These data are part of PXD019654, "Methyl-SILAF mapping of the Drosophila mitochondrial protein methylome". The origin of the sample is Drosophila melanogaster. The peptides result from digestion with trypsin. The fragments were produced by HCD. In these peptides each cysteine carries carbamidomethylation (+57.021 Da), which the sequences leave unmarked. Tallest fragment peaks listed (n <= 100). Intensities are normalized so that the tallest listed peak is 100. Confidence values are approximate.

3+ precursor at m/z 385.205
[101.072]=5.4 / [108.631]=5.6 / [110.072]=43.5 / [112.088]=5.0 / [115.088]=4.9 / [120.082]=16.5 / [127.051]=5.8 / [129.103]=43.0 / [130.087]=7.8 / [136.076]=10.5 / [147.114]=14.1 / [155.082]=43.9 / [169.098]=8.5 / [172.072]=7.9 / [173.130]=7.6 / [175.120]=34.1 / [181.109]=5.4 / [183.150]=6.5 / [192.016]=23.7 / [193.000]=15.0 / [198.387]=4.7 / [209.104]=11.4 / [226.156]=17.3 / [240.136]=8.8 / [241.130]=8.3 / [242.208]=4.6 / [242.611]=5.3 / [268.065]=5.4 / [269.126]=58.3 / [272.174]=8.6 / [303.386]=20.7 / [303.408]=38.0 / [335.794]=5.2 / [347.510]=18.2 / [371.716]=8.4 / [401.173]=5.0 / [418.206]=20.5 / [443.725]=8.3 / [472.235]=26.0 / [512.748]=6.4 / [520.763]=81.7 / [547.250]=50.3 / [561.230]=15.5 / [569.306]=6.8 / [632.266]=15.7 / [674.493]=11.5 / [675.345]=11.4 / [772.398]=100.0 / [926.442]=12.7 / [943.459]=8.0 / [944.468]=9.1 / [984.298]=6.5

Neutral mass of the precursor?
M = (m/z − 1.00728) × 3 = 1152.593 Da.

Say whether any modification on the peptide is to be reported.
No modifications to list.

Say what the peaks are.
112.088 imm R-NH3, 175.120 y1, 183.150 a2, 269.126 int. PGN, 347.510 y9 3+, 418.206 y3, 443.725 y7 2+, 472.235 y8 2+, 520.763 y9 2+, 547.250 y4, 675.345 y5, 772.398 y6, 926.442 y8-NH3, 943.459 y8, 944.468 y8 iso1

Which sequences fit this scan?
  LPGNPKENER - 0.99